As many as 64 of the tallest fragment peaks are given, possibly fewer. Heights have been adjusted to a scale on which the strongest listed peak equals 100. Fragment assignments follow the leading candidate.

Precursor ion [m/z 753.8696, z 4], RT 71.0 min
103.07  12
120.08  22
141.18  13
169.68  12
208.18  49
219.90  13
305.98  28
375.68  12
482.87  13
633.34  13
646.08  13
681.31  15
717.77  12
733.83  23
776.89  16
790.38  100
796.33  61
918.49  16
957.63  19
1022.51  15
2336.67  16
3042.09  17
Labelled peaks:
681.31 → y5
796.33 → y6 +D
1022.51 → y8 +LL
733.83 → b13 2+
790.38 → b14 2+ +L
120.08 → immonium F
Best hit: IM[Oxidation]RDSPVIDGHNDLPWQLLDMFNNR (prob. 60%)
Measured neutral mass: 3011.449 Da

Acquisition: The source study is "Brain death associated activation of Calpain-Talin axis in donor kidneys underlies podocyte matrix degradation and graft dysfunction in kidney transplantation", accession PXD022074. The sample derives from Homo sapiens. The sample: run type: fraction series; material: kidney cortex biopsy, pooled; fraction: gel slice 12. The sample was digested using trypsin. The instrument used was Q Exactive HF.